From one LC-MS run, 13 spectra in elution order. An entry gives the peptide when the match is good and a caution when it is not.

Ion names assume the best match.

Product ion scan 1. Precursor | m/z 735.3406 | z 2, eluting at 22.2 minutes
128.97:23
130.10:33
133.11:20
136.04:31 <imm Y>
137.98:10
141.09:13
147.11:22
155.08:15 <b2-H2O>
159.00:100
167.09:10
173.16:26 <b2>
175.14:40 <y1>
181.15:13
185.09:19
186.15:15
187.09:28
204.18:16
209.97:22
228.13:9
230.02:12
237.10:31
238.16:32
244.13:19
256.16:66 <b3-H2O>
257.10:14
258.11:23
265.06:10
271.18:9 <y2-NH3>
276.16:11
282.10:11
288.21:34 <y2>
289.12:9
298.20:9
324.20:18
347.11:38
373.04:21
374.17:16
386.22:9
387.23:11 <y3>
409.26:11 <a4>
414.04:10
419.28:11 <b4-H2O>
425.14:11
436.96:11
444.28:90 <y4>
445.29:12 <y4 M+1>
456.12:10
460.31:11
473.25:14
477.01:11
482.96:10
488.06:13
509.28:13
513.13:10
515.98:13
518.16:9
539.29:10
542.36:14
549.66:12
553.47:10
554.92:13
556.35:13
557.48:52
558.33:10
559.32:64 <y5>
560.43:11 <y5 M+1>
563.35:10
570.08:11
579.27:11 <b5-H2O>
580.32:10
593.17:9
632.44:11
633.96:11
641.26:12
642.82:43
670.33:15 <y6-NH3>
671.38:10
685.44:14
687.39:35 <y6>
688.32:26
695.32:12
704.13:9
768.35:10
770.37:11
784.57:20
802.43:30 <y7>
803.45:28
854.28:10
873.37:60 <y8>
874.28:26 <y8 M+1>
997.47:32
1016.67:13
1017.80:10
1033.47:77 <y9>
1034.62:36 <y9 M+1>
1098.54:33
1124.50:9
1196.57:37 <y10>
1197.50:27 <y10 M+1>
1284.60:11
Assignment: ATTYC(cam)AN(deam)QN(deam)GVLR (medium, 80%); alternatively ATTYC(cam)ANQ(deam)N(deam)GVLR (very low, 15%)
Too few site-determining ions to place the modification firmly.

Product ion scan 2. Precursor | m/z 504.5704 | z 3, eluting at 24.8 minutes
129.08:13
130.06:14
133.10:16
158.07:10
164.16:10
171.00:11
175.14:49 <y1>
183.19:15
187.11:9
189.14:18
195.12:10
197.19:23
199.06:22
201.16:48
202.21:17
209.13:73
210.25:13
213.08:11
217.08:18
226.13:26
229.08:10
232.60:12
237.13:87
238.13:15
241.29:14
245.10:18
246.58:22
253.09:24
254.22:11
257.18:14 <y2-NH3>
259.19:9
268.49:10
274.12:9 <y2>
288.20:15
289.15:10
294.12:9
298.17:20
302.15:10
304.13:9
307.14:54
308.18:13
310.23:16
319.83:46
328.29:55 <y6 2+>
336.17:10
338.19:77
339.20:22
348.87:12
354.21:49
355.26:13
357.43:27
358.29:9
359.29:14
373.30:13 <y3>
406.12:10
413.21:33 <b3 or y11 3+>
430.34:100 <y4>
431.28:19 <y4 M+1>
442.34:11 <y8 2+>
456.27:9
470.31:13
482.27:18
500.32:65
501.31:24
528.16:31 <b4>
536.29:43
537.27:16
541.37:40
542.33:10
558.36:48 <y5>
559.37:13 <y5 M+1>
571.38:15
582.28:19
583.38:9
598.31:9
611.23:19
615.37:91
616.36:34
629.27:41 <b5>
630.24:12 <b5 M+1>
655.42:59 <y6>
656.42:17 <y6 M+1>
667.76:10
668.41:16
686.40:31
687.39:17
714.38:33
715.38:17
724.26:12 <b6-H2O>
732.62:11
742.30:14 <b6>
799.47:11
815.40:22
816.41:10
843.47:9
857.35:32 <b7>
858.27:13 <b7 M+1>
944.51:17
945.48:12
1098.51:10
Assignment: DC(cam)HN(deam)TLDPQGVVR (high, 98%)
Precursor mass error: +3.9 ppm; Matched intensity: 26%; Bonds covered: 9 of 12; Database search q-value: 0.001

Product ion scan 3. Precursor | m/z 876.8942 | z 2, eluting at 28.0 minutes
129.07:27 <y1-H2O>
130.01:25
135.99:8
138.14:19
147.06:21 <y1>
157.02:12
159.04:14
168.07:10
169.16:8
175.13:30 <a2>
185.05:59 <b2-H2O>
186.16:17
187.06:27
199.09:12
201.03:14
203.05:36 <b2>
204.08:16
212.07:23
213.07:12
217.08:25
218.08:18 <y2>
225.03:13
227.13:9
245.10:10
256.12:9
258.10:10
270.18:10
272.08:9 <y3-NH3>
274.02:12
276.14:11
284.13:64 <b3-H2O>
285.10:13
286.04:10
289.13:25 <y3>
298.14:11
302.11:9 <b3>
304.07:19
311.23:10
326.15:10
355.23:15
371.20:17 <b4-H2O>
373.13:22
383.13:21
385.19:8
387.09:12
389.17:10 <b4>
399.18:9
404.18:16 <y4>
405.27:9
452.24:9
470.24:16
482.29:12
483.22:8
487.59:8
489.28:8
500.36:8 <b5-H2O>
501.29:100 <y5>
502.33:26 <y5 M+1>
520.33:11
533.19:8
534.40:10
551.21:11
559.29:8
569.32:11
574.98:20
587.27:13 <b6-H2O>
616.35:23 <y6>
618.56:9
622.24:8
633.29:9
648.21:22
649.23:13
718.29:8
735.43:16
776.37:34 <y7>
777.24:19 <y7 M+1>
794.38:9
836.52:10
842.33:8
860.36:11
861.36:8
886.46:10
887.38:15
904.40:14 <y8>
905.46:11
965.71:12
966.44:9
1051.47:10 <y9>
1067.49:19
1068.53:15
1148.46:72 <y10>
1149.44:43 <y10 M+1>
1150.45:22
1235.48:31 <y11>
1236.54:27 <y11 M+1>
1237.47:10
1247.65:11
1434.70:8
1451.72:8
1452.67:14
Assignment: TTVSESPFQC(cam)DPDAAK (high, 99%)
Precursor mass error: +3.8 ppm; Matched intensity: 45%; Bonds covered: 14 of 15

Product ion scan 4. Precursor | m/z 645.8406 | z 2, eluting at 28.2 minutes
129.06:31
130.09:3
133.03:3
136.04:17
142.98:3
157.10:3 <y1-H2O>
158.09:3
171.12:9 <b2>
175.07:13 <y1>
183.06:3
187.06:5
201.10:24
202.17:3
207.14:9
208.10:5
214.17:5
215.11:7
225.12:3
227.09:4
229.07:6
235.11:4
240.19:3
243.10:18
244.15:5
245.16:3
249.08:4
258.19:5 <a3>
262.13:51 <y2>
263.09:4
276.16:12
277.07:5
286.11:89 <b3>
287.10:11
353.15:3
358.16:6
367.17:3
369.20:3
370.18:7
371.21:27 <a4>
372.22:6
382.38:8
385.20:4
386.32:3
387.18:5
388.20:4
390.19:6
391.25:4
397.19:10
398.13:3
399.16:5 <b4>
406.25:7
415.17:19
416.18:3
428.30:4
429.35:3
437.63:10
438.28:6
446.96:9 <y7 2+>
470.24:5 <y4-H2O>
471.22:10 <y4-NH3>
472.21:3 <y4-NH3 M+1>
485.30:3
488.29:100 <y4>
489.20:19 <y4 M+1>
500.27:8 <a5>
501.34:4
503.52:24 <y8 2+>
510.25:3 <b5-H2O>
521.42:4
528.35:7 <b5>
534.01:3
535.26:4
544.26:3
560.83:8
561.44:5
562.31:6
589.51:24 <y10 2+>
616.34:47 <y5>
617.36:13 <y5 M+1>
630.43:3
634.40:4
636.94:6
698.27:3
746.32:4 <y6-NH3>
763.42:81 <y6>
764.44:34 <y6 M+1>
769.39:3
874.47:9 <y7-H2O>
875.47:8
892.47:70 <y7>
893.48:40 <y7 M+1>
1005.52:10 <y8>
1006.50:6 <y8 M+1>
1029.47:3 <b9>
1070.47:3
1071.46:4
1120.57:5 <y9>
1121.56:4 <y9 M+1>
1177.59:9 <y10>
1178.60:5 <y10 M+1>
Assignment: LGN(deam)IEFKPESR (high, 99%)
Precursor mass error: +3.9 ppm; Matched intensity: 65%; Bonds covered: 9 of 10; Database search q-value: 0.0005

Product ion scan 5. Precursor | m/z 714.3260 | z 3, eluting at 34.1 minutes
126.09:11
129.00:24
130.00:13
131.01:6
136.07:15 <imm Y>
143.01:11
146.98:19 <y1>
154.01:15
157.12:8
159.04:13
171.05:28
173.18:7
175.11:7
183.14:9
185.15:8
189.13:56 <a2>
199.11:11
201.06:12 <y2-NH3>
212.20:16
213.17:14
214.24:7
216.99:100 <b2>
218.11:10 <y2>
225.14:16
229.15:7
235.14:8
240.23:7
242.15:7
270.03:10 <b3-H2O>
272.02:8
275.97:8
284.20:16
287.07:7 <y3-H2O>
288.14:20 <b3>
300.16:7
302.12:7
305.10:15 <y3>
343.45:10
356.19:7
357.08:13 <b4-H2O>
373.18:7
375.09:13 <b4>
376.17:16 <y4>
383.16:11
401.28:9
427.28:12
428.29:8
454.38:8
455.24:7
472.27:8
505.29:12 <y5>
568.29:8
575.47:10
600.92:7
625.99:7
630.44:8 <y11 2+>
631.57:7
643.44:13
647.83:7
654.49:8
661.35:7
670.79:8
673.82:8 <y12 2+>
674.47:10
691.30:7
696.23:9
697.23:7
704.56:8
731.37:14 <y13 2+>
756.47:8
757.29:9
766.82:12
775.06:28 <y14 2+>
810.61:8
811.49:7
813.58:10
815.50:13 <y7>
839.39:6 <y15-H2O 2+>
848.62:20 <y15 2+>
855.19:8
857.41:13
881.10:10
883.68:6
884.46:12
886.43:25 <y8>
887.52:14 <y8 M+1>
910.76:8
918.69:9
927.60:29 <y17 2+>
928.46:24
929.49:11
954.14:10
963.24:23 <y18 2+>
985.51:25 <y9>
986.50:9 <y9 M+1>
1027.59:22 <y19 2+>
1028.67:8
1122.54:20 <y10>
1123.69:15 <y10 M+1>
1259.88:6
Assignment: SEASAFSN(deam)SHHVAYFEASAK (fairly high, 95%)
Precursor mass error: +3.0 ppm; Matched intensity: 46%; Bonds covered: 18 of 19; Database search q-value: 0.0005

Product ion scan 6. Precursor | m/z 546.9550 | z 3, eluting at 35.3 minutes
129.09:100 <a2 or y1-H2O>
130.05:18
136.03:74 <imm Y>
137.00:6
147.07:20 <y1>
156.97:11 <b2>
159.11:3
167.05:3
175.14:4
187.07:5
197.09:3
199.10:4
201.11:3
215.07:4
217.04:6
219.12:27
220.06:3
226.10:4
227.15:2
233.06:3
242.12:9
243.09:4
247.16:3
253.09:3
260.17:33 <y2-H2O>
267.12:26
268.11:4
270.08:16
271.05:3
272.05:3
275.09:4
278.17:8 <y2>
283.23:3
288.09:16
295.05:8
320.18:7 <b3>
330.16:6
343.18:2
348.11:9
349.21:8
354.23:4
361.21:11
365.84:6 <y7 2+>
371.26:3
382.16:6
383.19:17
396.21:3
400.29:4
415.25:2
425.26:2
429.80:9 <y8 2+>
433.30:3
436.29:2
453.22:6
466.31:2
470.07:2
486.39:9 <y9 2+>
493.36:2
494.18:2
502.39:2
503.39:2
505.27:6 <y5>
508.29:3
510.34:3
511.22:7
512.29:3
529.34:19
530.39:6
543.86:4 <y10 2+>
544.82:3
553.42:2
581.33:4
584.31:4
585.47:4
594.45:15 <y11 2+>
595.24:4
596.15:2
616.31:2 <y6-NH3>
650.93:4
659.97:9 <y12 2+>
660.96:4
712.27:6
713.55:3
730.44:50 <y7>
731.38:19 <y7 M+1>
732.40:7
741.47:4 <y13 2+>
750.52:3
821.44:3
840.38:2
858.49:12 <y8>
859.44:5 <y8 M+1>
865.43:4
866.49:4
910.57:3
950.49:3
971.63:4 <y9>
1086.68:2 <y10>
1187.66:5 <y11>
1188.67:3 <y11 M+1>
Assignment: GVYMTDIKPQGVAMK isolated at M+1 (high, 99%)
Matched intensity: 50%; Bonds covered: 10 of 14; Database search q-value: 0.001

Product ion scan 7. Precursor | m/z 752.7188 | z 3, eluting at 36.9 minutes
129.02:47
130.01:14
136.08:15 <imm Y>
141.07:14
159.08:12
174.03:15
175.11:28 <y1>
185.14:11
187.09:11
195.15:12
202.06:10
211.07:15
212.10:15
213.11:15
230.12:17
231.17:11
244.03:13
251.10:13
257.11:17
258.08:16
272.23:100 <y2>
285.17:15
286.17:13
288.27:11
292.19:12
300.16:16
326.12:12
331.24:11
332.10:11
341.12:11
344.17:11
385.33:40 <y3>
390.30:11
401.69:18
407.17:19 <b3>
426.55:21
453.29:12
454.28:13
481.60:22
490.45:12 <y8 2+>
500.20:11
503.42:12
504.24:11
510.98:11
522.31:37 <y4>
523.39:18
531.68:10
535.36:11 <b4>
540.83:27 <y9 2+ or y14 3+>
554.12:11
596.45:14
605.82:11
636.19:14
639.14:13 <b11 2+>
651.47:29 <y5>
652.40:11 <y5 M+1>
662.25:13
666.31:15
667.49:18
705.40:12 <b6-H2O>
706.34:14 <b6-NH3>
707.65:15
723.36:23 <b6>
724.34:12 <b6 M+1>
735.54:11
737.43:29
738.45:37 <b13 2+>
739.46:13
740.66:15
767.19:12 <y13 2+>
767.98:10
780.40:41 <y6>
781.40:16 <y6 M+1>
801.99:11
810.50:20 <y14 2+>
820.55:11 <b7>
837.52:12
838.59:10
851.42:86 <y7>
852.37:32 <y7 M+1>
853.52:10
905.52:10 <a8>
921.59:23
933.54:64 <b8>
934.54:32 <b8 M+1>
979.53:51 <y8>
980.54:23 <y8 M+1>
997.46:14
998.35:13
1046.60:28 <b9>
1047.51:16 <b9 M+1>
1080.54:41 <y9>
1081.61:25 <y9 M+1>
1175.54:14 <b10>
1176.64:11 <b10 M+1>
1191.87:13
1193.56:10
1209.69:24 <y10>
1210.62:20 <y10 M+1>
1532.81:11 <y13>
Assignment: KDYQTSPLLETQAEEHLPR isolated at M+1 (high, 99%)
Matched intensity: 54%; Bonds covered: 16 of 18; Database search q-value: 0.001

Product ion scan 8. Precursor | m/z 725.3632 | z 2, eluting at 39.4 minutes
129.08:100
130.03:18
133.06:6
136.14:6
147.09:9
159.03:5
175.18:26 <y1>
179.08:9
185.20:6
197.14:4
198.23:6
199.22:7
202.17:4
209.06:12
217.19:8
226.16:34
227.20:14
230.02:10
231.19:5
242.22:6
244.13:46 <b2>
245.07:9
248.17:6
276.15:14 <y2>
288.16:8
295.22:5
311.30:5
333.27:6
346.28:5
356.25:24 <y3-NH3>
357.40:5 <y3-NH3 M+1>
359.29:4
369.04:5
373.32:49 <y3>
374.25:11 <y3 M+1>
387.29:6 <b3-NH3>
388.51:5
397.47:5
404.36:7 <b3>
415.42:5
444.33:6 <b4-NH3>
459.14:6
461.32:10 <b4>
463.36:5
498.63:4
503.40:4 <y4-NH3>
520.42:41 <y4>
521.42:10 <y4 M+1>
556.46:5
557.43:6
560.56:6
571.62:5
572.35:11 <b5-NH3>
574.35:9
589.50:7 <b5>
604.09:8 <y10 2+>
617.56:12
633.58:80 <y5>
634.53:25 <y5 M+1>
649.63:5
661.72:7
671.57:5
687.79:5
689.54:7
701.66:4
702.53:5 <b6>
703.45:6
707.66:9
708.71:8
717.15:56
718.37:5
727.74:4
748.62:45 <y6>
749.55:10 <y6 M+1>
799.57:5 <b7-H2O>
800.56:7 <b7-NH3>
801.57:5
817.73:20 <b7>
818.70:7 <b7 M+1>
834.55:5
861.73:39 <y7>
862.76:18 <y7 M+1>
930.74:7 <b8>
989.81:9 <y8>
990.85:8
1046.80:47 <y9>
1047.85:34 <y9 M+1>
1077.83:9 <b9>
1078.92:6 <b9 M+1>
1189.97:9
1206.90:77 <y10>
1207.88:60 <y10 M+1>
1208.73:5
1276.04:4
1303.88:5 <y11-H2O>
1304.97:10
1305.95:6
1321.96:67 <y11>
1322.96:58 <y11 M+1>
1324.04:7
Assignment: KN(deam)C(cam)GQLDIFPTR (high, 99%)
Precursor mass error: +2.5 ppm; Matched intensity: 62%; Bonds covered: 11 of 11; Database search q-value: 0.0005

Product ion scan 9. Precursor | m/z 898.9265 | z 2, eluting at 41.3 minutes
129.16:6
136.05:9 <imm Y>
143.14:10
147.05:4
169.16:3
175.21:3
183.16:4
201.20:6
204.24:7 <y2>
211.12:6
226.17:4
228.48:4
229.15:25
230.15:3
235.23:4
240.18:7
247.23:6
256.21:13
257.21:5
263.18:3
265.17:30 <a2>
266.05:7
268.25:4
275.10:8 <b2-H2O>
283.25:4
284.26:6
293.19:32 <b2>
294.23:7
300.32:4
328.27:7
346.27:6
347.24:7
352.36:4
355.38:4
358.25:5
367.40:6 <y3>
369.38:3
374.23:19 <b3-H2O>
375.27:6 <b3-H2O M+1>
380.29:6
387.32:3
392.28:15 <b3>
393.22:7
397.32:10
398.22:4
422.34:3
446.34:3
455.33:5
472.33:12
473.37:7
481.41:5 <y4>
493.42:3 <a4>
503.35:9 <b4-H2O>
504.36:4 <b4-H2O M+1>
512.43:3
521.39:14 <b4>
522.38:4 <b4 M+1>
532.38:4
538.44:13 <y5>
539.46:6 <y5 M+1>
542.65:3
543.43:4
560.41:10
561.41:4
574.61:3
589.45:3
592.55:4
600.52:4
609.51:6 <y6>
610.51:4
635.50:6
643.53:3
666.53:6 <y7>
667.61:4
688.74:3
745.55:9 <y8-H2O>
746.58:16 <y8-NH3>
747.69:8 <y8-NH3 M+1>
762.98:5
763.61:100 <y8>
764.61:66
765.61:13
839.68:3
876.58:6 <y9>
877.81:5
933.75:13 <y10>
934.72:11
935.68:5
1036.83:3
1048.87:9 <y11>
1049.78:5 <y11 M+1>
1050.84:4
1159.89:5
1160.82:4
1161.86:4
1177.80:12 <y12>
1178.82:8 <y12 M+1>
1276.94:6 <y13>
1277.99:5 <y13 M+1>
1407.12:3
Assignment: EYVEVQ(deam)DGLPGAGNYGK (fairly high, 95%)
Precursor mass error: +6.7 ppm; Matched intensity: 48%; Bonds covered: 14 of 16

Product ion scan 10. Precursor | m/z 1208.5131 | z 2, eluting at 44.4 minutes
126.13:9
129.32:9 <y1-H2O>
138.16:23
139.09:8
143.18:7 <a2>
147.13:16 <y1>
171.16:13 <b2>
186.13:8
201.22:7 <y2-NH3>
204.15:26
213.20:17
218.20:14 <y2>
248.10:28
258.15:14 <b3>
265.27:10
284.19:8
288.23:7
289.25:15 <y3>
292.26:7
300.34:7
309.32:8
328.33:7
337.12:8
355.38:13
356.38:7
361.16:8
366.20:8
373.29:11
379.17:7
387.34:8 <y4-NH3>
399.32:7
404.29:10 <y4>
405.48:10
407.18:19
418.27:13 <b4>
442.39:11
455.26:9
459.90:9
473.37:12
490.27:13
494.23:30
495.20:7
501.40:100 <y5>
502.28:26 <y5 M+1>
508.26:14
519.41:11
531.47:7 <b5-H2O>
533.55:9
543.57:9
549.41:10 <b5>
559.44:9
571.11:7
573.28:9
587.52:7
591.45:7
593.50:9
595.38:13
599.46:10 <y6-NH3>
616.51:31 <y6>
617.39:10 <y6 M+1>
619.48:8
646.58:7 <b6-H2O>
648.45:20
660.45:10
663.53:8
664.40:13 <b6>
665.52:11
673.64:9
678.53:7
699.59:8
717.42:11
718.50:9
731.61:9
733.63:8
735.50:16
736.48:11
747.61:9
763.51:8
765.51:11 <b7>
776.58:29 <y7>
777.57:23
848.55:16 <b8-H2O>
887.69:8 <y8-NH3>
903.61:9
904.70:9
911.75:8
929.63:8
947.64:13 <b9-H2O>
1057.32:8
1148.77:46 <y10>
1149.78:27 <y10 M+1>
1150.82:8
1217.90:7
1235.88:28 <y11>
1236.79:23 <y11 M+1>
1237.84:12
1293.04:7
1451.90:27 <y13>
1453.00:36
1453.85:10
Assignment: GISC(cam)MN(deam)TTVSESPFQC(cam)DPDAAK (fairly high, 95%)
Precursor mass error: +3.6 ppm; Matched intensity: 42%; Bonds covered: 16 of 21; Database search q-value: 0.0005

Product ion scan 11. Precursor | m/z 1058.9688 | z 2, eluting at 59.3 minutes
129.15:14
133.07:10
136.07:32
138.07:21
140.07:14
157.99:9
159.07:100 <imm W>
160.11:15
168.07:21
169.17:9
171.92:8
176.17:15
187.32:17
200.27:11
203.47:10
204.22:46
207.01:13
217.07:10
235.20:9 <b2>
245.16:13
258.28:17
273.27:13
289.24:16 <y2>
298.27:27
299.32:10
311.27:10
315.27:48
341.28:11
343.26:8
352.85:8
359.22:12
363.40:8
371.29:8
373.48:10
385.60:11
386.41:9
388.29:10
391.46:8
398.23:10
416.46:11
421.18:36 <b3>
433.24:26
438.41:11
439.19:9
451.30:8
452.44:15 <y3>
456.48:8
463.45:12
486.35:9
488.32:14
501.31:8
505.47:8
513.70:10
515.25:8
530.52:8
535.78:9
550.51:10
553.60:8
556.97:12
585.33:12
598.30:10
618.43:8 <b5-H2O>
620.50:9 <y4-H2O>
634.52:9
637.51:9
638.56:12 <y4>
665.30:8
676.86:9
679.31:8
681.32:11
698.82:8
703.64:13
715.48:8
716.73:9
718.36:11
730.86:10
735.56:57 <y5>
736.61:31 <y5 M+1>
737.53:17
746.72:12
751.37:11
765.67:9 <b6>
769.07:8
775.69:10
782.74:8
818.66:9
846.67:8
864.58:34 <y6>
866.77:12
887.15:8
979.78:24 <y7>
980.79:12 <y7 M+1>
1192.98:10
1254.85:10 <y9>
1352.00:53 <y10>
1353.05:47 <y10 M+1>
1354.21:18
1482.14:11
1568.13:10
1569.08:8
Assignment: YAWQSEPFQDEPWYNR isolated at M+1 (high, 99%)
Matched intensity: 32%; Bonds covered: 10 of 15; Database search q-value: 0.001

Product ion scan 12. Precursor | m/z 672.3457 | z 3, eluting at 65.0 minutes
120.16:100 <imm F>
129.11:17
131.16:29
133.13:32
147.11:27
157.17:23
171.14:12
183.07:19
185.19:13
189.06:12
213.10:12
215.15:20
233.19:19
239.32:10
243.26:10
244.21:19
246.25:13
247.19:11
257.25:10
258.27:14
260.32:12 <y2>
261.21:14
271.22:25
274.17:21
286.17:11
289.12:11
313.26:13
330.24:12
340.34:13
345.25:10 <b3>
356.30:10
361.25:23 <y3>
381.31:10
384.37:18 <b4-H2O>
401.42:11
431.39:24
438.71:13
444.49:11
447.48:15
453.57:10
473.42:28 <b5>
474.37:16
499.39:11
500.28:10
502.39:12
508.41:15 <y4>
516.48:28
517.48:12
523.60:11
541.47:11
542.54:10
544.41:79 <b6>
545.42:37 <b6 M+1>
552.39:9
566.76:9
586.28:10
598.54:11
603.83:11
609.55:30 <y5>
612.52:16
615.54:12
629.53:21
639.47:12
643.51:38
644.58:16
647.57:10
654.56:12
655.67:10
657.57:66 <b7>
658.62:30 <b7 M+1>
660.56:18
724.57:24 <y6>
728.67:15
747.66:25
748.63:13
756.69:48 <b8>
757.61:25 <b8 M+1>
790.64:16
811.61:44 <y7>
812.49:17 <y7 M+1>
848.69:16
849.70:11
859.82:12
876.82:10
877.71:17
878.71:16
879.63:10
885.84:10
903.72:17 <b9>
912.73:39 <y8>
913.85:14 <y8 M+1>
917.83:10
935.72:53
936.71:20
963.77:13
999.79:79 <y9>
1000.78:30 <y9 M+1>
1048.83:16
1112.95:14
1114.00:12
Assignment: LC(cam)AGAAIVFLSTSN(deam)TM(ox)TIK (high, 98%)
Precursor mass error: +1.9 ppm; Matched intensity: 40%; Bonds covered: 14 of 18; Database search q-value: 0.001

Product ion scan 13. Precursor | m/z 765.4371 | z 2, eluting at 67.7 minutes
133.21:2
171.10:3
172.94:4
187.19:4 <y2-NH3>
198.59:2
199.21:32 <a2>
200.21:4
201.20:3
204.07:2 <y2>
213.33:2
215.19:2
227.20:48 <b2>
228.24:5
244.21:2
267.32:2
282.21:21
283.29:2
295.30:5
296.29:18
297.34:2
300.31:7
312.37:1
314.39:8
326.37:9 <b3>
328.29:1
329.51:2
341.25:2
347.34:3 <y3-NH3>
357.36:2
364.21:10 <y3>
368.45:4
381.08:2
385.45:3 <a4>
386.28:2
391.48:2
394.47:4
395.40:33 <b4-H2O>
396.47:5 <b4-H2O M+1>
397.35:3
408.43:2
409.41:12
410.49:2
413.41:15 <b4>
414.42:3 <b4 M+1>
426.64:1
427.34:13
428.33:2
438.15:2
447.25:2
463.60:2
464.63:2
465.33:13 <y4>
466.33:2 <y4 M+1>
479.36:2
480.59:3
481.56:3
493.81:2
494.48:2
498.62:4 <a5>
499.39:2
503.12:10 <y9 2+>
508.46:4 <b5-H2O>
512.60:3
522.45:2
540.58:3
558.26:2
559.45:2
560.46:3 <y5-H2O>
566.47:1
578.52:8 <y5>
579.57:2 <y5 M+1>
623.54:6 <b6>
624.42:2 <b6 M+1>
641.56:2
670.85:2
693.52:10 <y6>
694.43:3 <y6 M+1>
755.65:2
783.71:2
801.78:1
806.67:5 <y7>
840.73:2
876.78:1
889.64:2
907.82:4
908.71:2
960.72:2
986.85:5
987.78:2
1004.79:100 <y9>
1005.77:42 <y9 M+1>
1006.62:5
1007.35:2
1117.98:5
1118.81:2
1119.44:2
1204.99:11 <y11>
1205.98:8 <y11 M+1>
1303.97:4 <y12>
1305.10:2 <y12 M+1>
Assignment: LLVSIPTLN(deam)LTC(cam)GK (high, 98%)
Precursor mass error: +4.0 ppm; Matched intensity: 64%; Bonds covered: 11 of 13; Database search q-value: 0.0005

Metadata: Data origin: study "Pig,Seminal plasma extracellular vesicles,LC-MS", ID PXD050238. Sample source (organism): Sus scrofa domesticus. Recorded for this sample: strain: Yorkshire; material: seminal plasma extracellular vesicles; extract: ultracentrifugation-isolated vesicles, urea lysis, FASP trypsin digest. Enzymatic digestion was performed using trypsin. Acquisition: HCD on Orbitrap Fusion. Fragment m/z values are accurate only to about 0.5.